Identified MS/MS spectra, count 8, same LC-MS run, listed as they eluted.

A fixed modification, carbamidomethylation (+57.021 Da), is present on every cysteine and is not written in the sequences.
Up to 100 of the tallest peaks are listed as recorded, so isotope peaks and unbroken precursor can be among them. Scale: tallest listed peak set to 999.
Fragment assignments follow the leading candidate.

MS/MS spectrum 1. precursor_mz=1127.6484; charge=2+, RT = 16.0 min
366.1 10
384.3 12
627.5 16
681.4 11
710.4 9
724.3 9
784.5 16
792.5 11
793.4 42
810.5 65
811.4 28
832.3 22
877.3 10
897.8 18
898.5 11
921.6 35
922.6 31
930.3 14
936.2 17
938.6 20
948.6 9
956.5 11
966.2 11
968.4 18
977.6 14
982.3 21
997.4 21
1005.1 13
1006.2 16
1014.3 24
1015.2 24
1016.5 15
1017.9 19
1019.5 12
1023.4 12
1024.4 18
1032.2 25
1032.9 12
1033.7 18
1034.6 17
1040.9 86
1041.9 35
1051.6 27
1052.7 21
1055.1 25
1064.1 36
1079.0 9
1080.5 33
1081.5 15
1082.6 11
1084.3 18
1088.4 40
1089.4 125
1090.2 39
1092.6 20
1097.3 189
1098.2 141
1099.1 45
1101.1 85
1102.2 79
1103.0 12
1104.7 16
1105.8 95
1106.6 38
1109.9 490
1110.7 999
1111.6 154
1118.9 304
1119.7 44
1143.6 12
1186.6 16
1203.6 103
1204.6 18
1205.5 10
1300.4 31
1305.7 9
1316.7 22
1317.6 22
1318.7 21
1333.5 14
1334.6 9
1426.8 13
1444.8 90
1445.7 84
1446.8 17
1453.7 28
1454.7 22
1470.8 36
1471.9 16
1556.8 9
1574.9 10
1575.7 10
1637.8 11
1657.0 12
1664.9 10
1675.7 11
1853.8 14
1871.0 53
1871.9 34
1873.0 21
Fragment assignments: y11+ = 1203.6, y13+ = 1444.8, y17+ = 1871.0, y18++ = 1014.3, b7+ = 810.5, b9+ = 1051.6, b13+ = 1470.8, b19++ = 1040.9, b7-NH3+ = 793.4, b13-NH3+ = 1453.7, prec-H2O++ = 1118.9, b7+ iso1 = 811.4, b9+ iso1 = 1052.7, y11+ iso1 = 1204.6, y13+ iso1 = 1445.7, b13-NH3+ iso1 = 1454.7, b13+ iso1 = 1471.9, y17+ iso1 = 1871.9
Candidate: QVRPVTEKLPANHPLLTGQR (near certain)
PTMs: none
Calculated monoisotopic mass: 2253.2706 Da
Error: +5.2 ppm

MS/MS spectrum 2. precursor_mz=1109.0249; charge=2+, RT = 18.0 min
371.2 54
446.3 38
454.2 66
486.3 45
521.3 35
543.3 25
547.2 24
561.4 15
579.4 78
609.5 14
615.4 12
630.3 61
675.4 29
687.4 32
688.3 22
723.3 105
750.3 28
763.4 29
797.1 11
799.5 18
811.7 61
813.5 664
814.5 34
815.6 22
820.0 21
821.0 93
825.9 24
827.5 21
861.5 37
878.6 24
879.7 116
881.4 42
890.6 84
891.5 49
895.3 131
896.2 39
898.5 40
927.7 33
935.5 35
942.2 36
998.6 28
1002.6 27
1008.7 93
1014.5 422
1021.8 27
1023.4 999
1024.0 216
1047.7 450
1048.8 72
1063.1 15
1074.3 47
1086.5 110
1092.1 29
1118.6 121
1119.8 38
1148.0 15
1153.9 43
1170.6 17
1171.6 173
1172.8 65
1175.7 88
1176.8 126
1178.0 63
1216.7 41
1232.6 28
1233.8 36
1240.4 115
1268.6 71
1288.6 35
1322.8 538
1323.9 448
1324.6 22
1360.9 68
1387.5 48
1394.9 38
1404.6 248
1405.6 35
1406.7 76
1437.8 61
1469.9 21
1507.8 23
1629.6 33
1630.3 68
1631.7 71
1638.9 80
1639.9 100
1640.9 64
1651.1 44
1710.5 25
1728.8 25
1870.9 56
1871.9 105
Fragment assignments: y7+ = 813.5, y9+ = 1047.7, y10+ = 1118.6, y11+ = 1175.7, y12+ = 1322.8, y13+ = 1437.8, y15+ = 1638.9, y15++ = 820.0, y18++ = 1023.4, b5+ = 579.4, b8+ = 895.3, b11+ = 1170.6, b13+ = 1404.6, b15+ = 1629.6, b16+ = 1728.8, y14-NH3+ = 1507.8, b4-H2O+ = 446.3, b5-H2O+ = 561.4, b6-H2O+ = 675.4, b7-NH3+ = 763.4, b13-NH3+ = 1387.5, a9+ = 1014.5, y7+ iso1 = 814.5, b8+ iso1 = 896.2, y9+ iso1 = 1048.8, y12+ iso1 = 1323.9, b13+ iso1 = 1405.6, y15+ iso1 = 1639.9
Candidate: GDYKDNSDFGAPHPQVQSVR (near certain)
PTMs: none
Calculated monoisotopic mass: 2216.0247 Da
Error: +4.8 ppm

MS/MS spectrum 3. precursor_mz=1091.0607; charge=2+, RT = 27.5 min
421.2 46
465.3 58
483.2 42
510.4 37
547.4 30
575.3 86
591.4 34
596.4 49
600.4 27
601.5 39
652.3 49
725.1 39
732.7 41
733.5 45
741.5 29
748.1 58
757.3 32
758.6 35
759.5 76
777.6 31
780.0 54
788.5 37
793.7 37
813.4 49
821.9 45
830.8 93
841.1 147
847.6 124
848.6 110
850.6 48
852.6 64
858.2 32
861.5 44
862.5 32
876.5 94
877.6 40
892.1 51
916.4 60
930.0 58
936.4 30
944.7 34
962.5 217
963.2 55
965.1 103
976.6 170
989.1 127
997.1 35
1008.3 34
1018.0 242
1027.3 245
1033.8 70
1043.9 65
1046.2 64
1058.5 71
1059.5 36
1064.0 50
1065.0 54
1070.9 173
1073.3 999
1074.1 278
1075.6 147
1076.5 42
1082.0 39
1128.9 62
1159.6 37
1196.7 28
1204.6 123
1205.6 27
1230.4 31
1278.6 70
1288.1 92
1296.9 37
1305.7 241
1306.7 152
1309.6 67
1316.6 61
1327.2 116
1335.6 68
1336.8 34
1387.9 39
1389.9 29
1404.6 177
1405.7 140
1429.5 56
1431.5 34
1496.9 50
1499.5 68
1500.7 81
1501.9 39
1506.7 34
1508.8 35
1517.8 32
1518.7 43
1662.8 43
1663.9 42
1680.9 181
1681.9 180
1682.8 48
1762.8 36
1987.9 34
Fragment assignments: y8+ = 733.5, y9+ = 847.6, y10+ = 976.6, y11+ = 1075.6, y12+ = 1204.6, y13+ = 1305.7, y14+ = 1404.6, y15+ = 1517.8, y16+ = 1680.9, y16++ = 841.1, y19++ = 962.5, b7+ = 777.6, b8+ = 876.5, b17+ = 1762.8, y6-H2O+ = 601.5, y11-NH3+ = 1058.5, y15-NH3+ = 1500.7, y16-H2O+ = 1662.8, b5-H2O+ = 483.2, b12-H2O+ = 1316.6, b8+ iso1 = 877.6, y11-NH3+ iso1 = 1059.5, y11+ iso1 = 1076.5, y13+ iso1 = 1306.7, y14+ iso1 = 1405.7, y15-NH3+ iso1 = 1501.9, y16+ iso1 = 1681.9
Candidate: EKGADYLVTEVENGGSLGSKK (near certain)
PTMs: none
Calculated monoisotopic mass: 2180.0961 Da
Error: +4.9 ppm

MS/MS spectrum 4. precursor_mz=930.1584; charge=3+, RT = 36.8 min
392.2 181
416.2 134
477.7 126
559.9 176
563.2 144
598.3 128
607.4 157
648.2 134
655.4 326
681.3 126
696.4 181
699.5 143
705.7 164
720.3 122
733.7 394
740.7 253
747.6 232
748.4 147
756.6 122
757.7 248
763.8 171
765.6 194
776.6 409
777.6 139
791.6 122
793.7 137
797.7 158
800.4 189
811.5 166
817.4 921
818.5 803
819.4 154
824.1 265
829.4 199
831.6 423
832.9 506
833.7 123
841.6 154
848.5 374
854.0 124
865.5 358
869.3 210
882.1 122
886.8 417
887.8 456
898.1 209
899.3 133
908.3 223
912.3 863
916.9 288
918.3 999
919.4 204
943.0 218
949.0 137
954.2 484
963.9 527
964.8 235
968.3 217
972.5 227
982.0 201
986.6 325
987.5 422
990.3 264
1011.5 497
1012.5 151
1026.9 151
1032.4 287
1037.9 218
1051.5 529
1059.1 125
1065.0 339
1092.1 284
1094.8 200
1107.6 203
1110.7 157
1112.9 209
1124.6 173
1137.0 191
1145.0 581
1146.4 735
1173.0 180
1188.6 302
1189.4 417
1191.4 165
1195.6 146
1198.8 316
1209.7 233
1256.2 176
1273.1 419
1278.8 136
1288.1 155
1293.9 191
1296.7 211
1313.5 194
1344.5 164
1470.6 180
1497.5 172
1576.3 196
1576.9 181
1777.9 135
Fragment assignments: y3+ = 392.2, y6+ = 607.4, y7+ = 720.3, y8+ = 817.4, y9+ = 954.2, y10+ = 1011.5, y11+ = 1124.6, y12+ = 1195.6, y12++ = 598.3, y16++ = 747.6, y20++ = 968.3, y21++ = 1032.4, y23++ = 1145.0, y24++ = 1188.6, b12++ = 648.2, b14++ = 705.7, b15++ = 740.7, b16++ = 797.7, b17++ = 832.9, b18+ = 1777.9, b20++ = 986.6, b22++ = 1092.1, y8-NH3+ = 800.4, y11-NH3+ = 1107.6, b14-H2O++ = 696.4, b17-H2O++ = 824.1, y9++ or b9++ = 477.7, b19++ or y19++ = 918.3, y10+ iso1 = 1012.5
Candidate: ELGLSPEKVNIDGGAIALGHPLGASGCR (near certain)
PTMs: only the fixed ones
Calculated monoisotopic mass: 2787.4338 Da
Error: +7.0 ppm

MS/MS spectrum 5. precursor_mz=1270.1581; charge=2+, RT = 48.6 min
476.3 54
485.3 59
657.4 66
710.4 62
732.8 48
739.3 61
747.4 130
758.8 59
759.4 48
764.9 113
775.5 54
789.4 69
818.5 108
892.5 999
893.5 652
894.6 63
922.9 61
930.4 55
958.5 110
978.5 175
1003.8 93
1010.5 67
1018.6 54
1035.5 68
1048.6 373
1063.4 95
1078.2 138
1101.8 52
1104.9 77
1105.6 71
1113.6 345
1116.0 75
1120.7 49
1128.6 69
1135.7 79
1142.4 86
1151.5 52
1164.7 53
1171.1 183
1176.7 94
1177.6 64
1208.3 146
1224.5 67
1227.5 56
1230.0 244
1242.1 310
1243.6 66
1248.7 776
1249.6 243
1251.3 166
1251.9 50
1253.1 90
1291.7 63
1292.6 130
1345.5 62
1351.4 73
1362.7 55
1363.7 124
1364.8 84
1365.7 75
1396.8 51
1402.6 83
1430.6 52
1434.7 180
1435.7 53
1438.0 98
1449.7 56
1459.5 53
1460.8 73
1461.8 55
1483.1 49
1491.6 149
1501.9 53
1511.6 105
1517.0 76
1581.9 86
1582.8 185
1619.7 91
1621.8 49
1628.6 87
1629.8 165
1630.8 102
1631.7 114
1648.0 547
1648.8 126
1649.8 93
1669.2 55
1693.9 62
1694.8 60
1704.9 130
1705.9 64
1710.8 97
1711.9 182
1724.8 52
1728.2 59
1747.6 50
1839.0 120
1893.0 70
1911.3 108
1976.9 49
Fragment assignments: y8+ = 892.5, y10+ = 1048.6, y12+ = 1248.7, y13+ = 1363.7, y14+ = 1434.7, y15+ = 1581.9, y16+ = 1710.8, y17+ = 1839.0, y21++ = 1113.6, y22++ = 1171.1, b9+ = 958.5, b10+ = 1105.6, b11+ = 1176.7, b12+ = 1291.7, b16+ = 1648.0, y16-NH3+ = 1693.9, y18-NH3+ = 1893.0, b16-H2O+ = 1629.8, y8+ iso1 = 893.5, b11+ iso1 = 1177.6, y12+ iso1 = 1249.6, y13+ iso1 = 1364.8, y14+ iso1 = 1435.7, b16+ iso1 = 1648.8, y16-NH3+ iso1 = 1694.8
Candidate: VVDNTTAKEFADSLGVPFLETSAK (very likely)
PTMs: none
Calculated monoisotopic mass: 2538.2853 Da
Error: +6.4 ppm

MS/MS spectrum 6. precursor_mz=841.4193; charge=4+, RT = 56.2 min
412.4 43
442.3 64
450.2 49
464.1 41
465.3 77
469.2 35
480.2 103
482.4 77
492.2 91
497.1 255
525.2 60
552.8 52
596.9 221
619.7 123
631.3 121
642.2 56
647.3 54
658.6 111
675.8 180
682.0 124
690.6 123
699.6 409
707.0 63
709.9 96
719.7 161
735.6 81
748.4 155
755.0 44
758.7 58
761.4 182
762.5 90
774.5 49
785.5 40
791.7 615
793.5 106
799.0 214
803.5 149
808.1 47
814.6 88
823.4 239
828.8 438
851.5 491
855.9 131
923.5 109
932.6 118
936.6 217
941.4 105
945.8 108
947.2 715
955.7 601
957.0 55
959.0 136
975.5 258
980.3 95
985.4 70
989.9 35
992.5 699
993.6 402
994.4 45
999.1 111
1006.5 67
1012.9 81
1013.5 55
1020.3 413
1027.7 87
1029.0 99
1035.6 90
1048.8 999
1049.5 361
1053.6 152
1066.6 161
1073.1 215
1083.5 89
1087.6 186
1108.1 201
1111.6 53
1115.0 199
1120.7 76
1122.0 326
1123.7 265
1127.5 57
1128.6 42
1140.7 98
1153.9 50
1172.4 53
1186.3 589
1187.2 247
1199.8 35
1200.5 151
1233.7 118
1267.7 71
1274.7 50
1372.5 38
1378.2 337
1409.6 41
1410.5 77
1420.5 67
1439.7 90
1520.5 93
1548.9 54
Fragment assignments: y8+ = 992.5, y9+ = 1120.7, y10+ = 1267.7, b9+ = 923.5, b15++ = 799.0, b16++ = 855.9, b18++ = 955.7, b19++ = 1048.8, b19+++ = 699.6, b20++ = 1122.0, b21++ = 1186.3, b25++ = 1420.5, b26+++ = 980.3, b28+++ = 1073.1, y8-NH3+ = 975.5, y12-H2O+ = 1548.9, y6-H2O+ or b20+++ = 748.4, y8+ iso1 = 993.6
Candidate: NIIHGSDSVESAEKEISLWFQPEELVDYK (near certain)
PTMs: none
Calculated monoisotopic mass: 3361.6354 Da
Error: +3.8 ppm

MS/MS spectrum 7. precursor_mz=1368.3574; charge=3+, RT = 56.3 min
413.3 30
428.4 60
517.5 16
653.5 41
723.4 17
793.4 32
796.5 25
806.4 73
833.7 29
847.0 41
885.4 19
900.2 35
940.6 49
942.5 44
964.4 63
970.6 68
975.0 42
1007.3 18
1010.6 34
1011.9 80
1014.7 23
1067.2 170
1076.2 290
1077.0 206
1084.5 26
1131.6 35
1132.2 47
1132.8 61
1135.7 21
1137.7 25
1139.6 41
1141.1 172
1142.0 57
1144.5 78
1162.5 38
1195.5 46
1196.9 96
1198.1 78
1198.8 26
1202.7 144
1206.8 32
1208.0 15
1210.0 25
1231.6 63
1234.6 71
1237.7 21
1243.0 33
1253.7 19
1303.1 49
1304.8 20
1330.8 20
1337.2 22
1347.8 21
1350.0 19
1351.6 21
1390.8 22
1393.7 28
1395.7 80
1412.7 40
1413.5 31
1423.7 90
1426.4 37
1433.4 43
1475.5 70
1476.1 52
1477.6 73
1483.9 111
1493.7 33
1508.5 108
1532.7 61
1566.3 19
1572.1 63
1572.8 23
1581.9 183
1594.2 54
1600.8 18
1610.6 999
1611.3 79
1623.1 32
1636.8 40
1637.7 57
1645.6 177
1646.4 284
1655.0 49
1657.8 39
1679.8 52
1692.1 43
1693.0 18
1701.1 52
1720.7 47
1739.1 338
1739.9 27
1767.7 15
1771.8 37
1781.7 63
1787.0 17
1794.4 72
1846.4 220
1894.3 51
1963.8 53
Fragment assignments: y11+ = 1137.7, y13+ = 1351.6, y20++ = 1076.2, y21++ = 1141.1, y28++ = 1532.7, y31++ = 1645.6, y34++ = 1846.4, b4+ = 413.3, b8+ = 885.4, b9+ = 942.5, b26++ = 1426.4, b27++ = 1483.9, y12-H2O+ = 1234.6, y20-H2O++ = 1067.2, y26-H2O++ = 1423.7
Candidate: [+42.0106]-AADISQWAGPLSLQEVDEPPQHALRVDYGGVTVDELGK (very likely)
PTMs: acetylation on the N-terminus
Calculated monoisotopic mass: 4102.0284 Da
Error: +5.4 ppm

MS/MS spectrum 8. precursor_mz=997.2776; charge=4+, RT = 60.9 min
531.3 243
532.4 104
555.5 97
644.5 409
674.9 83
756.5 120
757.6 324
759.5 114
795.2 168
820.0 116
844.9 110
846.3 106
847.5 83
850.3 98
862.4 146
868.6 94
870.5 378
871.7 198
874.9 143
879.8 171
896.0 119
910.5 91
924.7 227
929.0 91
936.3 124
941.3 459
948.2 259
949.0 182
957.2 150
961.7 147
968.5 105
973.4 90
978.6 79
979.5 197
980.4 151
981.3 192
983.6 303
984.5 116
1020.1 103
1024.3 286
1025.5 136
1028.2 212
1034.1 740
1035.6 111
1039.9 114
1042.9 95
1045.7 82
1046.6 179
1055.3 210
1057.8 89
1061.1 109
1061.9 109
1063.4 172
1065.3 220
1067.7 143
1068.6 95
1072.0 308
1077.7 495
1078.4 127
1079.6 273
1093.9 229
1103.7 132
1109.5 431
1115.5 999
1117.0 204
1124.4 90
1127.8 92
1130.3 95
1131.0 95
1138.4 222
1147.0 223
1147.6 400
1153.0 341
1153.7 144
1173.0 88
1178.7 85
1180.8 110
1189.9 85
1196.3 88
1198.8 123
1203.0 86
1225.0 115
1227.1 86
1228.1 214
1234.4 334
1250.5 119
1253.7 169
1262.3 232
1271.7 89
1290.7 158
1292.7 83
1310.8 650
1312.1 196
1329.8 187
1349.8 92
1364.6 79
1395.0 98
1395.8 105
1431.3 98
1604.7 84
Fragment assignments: y4+ = 531.3, y5+ = 644.5, y6+ = 757.6, y7+ = 870.5, y11+ = 1198.8, y20++ = 1063.4, b12+ = 1329.8, b14++ = 795.2, b18++ = 981.3, b19++ = 1045.7, b21++ = 1138.4, b23++ = 1253.7, b24++ = 1310.8, b26++ = 1395.0, b31+++ = 1077.7, b33+++ = 1153.0, y11-H2O+ = 1180.8, y10+ or y21++ = 1127.8, y4+ iso1 = 532.4, y7+ iso1 = 871.7
Candidate: SLLGKDVLFLKDCVGSEVENACANPAAGTVILLENLR (near certain)
PTMs: only the fixed ones
Calculated monoisotopic mass: 3985.0653 Da
Error: +4.0 ppm

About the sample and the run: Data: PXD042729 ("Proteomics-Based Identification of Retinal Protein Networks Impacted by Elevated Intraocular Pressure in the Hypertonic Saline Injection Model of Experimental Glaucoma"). Sample source (organism): Rattus norvegicus. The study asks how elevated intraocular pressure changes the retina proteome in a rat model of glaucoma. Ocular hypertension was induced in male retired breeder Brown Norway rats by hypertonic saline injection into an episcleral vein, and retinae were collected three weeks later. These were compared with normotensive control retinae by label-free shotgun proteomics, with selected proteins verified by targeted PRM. Retinal protein extraction, reduction, alkylation and trypsin digestion; nanoLC on a 15 cm EASY-Spray PepMap C18 column with a 2 h gradient; data-dependent CID MS/MS on an LTQ Orbitrap Velos Pro; two technical repeats per sample. Sample details: strain: Brown Norway; material: retina. The peptides come from proteins digested with trypsin. The experiment used LTQ Orbitrap Velos as its mass spectrometer. Fragment m/z values are accurate only to about 0.5.